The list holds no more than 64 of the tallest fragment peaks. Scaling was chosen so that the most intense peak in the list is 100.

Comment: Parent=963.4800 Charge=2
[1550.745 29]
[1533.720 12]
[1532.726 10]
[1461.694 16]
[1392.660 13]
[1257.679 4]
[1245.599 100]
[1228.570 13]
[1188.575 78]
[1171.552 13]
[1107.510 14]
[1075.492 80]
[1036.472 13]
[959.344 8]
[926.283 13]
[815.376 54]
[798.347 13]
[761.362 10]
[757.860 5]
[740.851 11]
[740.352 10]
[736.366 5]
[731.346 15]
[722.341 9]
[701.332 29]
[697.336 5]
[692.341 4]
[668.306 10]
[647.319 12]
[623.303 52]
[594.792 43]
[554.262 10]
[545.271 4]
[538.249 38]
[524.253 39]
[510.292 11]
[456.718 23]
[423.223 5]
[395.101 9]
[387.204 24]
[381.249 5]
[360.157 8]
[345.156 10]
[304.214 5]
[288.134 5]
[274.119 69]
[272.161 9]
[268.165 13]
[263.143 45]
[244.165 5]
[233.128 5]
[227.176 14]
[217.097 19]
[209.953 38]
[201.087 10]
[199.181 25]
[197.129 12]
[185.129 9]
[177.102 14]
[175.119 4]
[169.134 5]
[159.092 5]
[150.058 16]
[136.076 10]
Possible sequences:
1. FPDPLMNPYLGFSALLM: about even
2. PFDPLMNPYLGFSALLM: about even
The order of two neighbouring residues is in doubt.
Observed mass: 1924.945 Da
Fragment matches under the best match: 150.058 is y1 +M, 263.143 is y2 +L, 360.157 is b3 +FPD, 701.332 is b6 +PLM, 815.376 is b7 +N, 1075.492 is b9 +PY, 1188.575 is b10 +L, 1245.599 is b11 +G, 1392.660 is b12 +F, 1550.745 is b14 +SA, 798.347 is b7-NH3, 1171.552 is b10-NH3, 1228.570 is b11-NH3, 1461.694 is b13-H2O, 1532.726 is b14-H2O, 1533.720 is b14-NH3, 185.129 is int(AL), 199.181 is int(LL-CO), 227.176 is int(LL), 272.161 is int(SAL), 423.223 is int(PDPL), 554.262 is int(PDPLM), 668.306 is int(PDPLMN), 136.076 is immonium Y

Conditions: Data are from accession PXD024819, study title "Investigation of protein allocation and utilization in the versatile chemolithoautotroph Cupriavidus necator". Sample organism: Cupriavidus necator H16. Enzymatic digestion was performed using trypsin. Instrument = Q Exactive HF; fragmentation = HCD.